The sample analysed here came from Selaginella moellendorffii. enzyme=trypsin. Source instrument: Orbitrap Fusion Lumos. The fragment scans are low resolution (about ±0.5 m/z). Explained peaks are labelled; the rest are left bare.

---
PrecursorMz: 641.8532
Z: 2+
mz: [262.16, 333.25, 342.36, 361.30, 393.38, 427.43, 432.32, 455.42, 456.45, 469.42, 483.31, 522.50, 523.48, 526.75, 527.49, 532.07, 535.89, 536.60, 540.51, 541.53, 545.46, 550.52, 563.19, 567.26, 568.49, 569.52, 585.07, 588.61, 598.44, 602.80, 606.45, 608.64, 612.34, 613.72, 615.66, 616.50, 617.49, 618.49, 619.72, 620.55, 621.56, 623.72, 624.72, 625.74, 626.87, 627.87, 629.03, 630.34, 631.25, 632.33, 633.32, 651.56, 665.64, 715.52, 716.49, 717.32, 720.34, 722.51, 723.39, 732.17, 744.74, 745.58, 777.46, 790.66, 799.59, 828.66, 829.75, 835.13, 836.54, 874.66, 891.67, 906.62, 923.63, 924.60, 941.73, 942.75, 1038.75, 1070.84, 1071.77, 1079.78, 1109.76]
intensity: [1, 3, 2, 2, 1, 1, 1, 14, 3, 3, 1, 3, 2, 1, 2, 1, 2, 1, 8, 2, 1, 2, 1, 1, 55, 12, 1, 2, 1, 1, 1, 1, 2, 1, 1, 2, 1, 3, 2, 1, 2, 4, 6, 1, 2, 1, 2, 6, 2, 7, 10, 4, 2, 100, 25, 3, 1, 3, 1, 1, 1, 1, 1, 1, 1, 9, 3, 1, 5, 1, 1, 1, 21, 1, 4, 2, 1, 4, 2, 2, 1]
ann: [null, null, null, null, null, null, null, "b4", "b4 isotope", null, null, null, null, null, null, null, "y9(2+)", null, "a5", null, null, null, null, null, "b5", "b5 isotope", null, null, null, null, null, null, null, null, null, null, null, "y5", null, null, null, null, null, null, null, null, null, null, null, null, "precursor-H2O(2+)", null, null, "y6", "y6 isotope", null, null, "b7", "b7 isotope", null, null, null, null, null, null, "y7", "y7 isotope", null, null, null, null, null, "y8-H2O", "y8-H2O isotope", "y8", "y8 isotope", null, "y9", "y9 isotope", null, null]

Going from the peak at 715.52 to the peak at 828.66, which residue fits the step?
The gap comes to 113.14. The residue that fits is leucine or isoleucine (L/I), residue mass 113.08.

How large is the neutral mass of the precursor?
With 1.00728 as the proton mass, (m/z − 1.00728) × 2 = 1281.692 Da.

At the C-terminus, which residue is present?
Arginine (R)

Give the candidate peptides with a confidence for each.
* LVELIPGEQER [0.99]

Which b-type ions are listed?
b4, b5 and b7.

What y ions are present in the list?
y5, y6, y7, y8 and y9.

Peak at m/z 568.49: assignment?
It is b5 at m/z 568.49: the first 5 residues (LVELI), charge 1+.

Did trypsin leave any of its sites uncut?
No site was missed.